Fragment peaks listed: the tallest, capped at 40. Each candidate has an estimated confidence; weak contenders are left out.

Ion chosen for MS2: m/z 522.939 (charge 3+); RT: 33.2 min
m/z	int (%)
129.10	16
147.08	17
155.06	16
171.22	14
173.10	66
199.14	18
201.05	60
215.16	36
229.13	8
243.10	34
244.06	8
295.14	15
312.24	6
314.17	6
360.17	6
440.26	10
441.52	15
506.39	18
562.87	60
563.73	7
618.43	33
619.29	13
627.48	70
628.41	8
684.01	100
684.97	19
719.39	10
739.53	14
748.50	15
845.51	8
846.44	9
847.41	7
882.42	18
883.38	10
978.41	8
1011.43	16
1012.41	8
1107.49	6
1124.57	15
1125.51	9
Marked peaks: 129.10 = y1-H2O+, 147.08 = y1+, 173.10 = a2+, 201.05 = b2+, 295.14 = y7+++, 314.17 = b3+, 360.17 = y6++, 441.52 = y7++, 506.39 = y8++, 562.87 = y9++, 618.43 = y10-H2O++, 627.48 = y10++, 684.01 = y11++, 719.39 = y6+, 739.53 = y12-H2O++, 748.50 = y12++, 882.42 = y7+, 883.38 = y7+ iso1, 1011.43 = y8+, 1012.41 = y8+ iso1, 1107.49 = y9-NH3+, 1124.57 = y9+, 1125.51 = y9+ iso1
Top hit: AEIELEYSRSLEK (almost certain)
Mods: none | Calculated monoisotopic mass: 1565.7937 Da | Bonds covered: 8 of 12 | Order not fixed by the main ion series: S8-E12

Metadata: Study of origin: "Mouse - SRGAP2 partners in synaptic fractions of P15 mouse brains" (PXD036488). Source organism: Mus musculus. Sample details: strain: Swiss; material: brain synaptic membrane fraction; time: postnatal day 15; extract: co-immunoprecipitation, on-bead tryptic digest. Enzyme: trypsin. Recorded with HCD fragmentation (instrument: Orbitrap Fusion). The fragment scans are low resolution (about ±0.5 m/z).